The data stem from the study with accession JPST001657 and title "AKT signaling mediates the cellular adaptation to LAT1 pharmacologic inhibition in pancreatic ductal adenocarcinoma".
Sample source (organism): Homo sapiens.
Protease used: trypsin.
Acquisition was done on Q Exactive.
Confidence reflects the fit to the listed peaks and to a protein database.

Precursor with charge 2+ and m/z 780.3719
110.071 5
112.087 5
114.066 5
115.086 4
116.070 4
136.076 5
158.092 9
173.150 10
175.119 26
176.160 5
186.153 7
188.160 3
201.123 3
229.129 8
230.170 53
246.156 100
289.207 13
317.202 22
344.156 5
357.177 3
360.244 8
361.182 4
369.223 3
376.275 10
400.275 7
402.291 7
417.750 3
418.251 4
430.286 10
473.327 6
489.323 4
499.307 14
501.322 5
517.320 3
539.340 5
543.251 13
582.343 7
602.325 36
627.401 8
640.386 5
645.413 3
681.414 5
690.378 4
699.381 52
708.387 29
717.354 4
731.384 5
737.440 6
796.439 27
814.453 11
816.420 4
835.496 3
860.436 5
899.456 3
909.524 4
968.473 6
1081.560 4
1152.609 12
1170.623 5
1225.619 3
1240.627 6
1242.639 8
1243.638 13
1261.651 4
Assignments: y(1) +R = 175.119, y(2) +A = 246.156, y(3) +D = 361.182, y(5) +LQ = 602.325, y(6) +D = 717.354, y(7) +V = 816.420, b(1) +[TMT6plex]-S = 317.202, b(2) +L = 430.286, y(1)-17 = 158.092, y(2)-17 = 229.129, y(3)-17 = 344.156, y(8)-64 = 899.456, b(3)-98 = 499.307, b(6)-98 = 860.436, a(1) = 289.207, a(2) = 402.291, prec-98(2+) = 731.384, internal-DLQ = 357.177, imm R-17 = 112.087, tag ion = 230.170
Candidate sequences: {"[TMT6plex]-SLS[Phospho]M[Oxidation]VDLQDAR": "secure"}
Molecular formula: C58[13C]4H108N16[15N]O25PS
Theoretical neutral mass: 1558.7265 Da
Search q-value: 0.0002
Protein: Disabled homolog 2-interacting protein (DAB2IP, Q5VWQ8)
Organism: Homo sapiens
Neutral mass: 1558.729 Da